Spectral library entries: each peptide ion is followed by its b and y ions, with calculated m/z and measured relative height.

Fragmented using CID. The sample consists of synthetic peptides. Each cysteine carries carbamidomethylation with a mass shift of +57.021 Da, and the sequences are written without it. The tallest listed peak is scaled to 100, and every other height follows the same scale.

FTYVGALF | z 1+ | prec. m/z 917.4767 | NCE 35
> 412.187 3 <b3+>,
> 506.297 10 <y5+>,
> 511.255 8 <b4+>,
> 568.277 4 <b5+>,
> 639.314 30 <b6+>,
> 669.361 14 <y6+>,
> 752.398 100 <b7+>,
> 770.408 4 <y7+>

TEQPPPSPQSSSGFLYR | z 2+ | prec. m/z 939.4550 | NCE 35
> 663.328 2 <y12++>,
> 711.854 3 <y13++>,
> 737.346 2 <b7+>,
> 760.381 100 <y14++>,
> 824.410 6 <y15++>,
> 916.452 1 <y8+>,
> 1141.564 5 <y10+>,
> 1325.648 1 <y12+>,
> 1422.701 4 <y13+>,
> 1519.754 4 <y14+>

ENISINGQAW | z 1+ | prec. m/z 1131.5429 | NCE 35
> 444.209 1 <b4+>,
> 461.214 1 <y4+>,
> 557.293 9 <b5+>,
> 575.257 34 <y5+>,
> 671.336 14 <b6+>,
> 688.341 13 <y6+>,
> 728.357 6 <b7+>,
> 775.373 37 <y7+>,
> 856.416 34 <b8+>,
> 888.457 13 <y8+>,
> 927.453 100 <b9+>

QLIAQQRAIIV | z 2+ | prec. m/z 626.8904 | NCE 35
> 231.170 11 <y2+>,
> 455.267 5 <b8++>,
> 511.809 68 <b9++>,
> 554.330 36 <b5+>,
> 568.351 100 <b10++>,
> 909.526 5 <b8+>,
> 1022.611 54 <b9+>,
> 1135.695 1 <b10+>

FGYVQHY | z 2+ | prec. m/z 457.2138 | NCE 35
> 182.081 29 <y1+>,
> 205.097 49 <b2+>,
> 319.140 21 <y2+>,
> 355.169 42 <y5++>,
> 366.677 23 <b6++>,
> 368.160 86 <b3+>,
> 383.680 4 <y6++>,
> 447.199 86 <y3+>,
> 467.229 8 <b4+>,
> 546.267 99 <y4+>,
> 595.287 11 <b5+>,
> 709.330 100 <y5+>,
> 732.346 33 <b6+>,
> 766.352 60 <y6+>